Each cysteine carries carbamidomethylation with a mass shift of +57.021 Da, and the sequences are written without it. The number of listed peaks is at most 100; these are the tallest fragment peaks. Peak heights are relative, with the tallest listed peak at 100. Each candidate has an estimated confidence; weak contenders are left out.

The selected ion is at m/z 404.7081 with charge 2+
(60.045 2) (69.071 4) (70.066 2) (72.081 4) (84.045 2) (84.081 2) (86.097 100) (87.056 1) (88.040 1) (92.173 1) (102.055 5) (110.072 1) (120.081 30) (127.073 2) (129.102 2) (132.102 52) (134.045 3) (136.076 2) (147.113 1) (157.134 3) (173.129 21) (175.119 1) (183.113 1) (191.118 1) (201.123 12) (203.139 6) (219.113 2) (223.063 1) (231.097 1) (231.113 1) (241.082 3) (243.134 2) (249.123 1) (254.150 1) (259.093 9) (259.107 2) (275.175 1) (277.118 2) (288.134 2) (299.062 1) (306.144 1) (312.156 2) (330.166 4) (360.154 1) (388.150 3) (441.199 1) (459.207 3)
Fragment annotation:
y1	132.102
y2	203.139
b2	201.123
b3	330.166
b4	459.207
b2-18	183.113
b3-18	312.156
b4-18	441.199
a1	60.045
a2	173.129
internal FA-28	191.118
internal FA	219.113
internal EE-28	231.097
internal EE-18	241.082
internal LE	243.134
internal EF-28	249.123
internal EE	259.093
internal EF-18	259.107
internal EF	277.118
imm. E-18	84.045
imm. L/I	86.097
imm. E	102.055
imm. F	120.081
Assignment: SLEEFAI (98%)
Molecular formula: C37H57N7O13; Calculated mass: 807.4014 Da; Precursor error: +0.3 ppm; Matched intensity: 86%; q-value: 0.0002; Source protein: DNA-binding protein (VSAL_I2145, B6EIG2)

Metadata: Species: Aliivibrio salmonicida LFI1238. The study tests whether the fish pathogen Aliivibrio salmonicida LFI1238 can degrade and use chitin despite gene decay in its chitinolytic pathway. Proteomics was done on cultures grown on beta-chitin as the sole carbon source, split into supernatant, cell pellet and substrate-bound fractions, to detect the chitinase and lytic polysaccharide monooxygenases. Recorded for this sample: strain: LFI1238; medium: minimal medium with 1% beta-chitin as sole carbon source; time: mid-exponential phase. Cleavage enzyme: trypsin. Acquisition: HCD on Q Exactive.